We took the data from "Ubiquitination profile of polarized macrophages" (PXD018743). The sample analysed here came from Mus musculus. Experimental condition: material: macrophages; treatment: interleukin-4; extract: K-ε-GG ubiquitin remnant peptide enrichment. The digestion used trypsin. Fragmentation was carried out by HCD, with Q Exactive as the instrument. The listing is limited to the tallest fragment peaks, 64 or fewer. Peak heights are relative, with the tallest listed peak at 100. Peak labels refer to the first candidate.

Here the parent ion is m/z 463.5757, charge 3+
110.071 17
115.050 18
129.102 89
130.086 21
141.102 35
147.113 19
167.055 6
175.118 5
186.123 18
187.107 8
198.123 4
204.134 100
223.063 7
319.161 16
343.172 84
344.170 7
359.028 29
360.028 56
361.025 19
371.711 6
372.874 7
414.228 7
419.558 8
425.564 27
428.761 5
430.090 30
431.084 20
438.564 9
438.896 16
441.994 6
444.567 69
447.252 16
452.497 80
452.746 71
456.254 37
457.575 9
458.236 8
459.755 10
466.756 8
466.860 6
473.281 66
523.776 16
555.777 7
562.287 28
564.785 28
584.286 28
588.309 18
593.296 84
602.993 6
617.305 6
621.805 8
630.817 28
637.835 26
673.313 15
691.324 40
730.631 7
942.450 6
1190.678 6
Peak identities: {"129.102": "y1-H2O", "130.086": "y1-NH3", "147.113": "y1", "186.123": "y2-H2O", "187.107": "y2-NH3", "204.134": "y2", "319.161": "y3", "343.172": "b3", "447.252": "y4", "456.254": "b4", "457.575": "precursor-H2O+++", "458.236": "y7-H2O++", "523.776": "y8++", "562.287": "y5", "584.286": "b9-H2O++", "593.296": "b9++", "621.805": "b10++", "673.313": "y6-H2O", "691.324": "y6", "942.450": "b7"}
Top candidate: RADIK[+114.0429]EDKDGK (99%)
Modified residues: a diglycine remnant of ubiquitin on K5
Chemical formula: C56H97N19O22
Mass error: -0.2 ppm
Backbone bonds with an ion: 8 of 10
Taxon: Mus musculus
Observed mass: 1387.705 Da